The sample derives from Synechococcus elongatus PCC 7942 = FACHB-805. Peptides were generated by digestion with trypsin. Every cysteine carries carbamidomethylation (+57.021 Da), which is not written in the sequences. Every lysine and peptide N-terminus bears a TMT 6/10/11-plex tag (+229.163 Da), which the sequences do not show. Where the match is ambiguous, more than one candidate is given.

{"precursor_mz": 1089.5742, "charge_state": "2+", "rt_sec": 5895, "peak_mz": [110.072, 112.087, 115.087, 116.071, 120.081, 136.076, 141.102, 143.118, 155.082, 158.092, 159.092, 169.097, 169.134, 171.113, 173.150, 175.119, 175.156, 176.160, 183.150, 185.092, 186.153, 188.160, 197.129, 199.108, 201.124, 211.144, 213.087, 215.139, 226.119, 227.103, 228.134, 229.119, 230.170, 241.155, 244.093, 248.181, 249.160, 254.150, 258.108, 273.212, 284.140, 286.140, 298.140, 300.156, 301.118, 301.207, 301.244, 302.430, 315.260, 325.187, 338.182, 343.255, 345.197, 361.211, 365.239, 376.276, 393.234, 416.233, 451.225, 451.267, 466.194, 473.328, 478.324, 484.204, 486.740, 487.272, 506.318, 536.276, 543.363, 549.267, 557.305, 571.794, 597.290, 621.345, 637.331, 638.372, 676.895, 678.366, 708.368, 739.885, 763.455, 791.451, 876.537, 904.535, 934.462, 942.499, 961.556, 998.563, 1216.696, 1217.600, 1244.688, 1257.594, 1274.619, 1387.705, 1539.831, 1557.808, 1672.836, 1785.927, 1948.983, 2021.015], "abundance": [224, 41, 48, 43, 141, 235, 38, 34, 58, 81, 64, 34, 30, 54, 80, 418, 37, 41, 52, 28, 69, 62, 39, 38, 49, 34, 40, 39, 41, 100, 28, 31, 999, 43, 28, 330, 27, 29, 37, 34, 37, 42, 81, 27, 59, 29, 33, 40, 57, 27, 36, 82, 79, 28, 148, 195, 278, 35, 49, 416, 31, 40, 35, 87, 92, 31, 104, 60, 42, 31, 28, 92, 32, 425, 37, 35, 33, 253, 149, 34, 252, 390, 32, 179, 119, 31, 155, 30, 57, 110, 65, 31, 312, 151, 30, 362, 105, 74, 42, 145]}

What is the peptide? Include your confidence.
  YLDGLIGPWPEAADLYR - near certain, 99%

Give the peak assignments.
112.087: Imm-R-NH3, 136.076: Imm-Y, 143.118: int. GL-CO, 155.082: int. GP, 158.092: y1-NH3, 159.092: Imm-W, 171.113: int. GL, 175.119: y1, 199.108: int. PE-CO, 201.124: int. LD-CO, 227.103: int. PE, 229.119: int. LD, 230.170: cleaved tag, 258.108: int. AAD, 284.140: int. PW, 286.140: int. LDG, 298.140: int. PEA, 300.156: int. ADL, 338.182: y2, 365.239: a1, 393.234: b1, 451.267: y3, 478.324: a2, 484.204: int. PEAAD, 506.318: b2, 549.267: y4-NH3, 597.290: int. PEAADL, 621.345: b3, 637.331: y5, 678.366: b4, 708.368: y6, 763.455: a5, 791.451: b5, 876.537: a6, 904.535: b6, 934.462: y8, 961.556: b7, 1216.696: a9, 1217.600: y10, 1244.688: b9, 1257.594: y11-NH3, 1274.619: y11, 1387.705: y12, 1557.808: y14, 1672.836: y15, 1785.927: y16

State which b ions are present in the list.
b1, b2, b3, b4, b5, b6, b7 and b9.